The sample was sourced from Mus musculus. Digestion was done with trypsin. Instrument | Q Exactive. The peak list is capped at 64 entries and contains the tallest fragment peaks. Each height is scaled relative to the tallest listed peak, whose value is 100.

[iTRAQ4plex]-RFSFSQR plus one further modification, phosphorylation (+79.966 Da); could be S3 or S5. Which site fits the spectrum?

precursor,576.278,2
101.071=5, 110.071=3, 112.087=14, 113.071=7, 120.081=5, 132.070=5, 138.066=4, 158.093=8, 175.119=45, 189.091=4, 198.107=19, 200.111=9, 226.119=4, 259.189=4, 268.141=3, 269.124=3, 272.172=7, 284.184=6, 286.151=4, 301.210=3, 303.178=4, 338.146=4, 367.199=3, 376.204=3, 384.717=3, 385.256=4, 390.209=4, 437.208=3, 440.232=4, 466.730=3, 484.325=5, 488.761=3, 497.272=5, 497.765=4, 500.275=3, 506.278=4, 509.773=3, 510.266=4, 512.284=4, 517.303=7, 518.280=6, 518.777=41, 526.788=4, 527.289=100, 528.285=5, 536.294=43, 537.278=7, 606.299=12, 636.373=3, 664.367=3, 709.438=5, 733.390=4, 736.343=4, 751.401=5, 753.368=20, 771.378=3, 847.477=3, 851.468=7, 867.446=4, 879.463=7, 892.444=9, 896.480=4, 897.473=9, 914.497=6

The assignment to S3 agrees with y3 at 390.209 and y4 at 537.278, while the assignment to S5 does not. Site: S3. Peptide: [iTRAQ4plex]-RFS[Phospho]FSQR.

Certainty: confident, 99%
Interpreted peaks:
* 175.12 = y1
* 303.18 = y2
* 390.21 = y3
* 537.28 = y4
* 301.21 = b1
* 158.09 = y1-NH3
* 286.15 = y2-NH3
* 606.30 = y5-H3PO4
* 753.37 = y6-H3PO4
* 517.30 = b3-H3PO4
* 664.37 = b4-H3PO4
* 751.40 = b5-H3PO4
* 376.20 = b5-H3PO4++
* 879.46 = b6-H3PO4
* 440.23 = b6-H3PO4++
* 527.29 = prec-H3PO4++
* 101.07 = immonium Q
* 112.09 = immonium R-NH3
* 120.08 = immonium F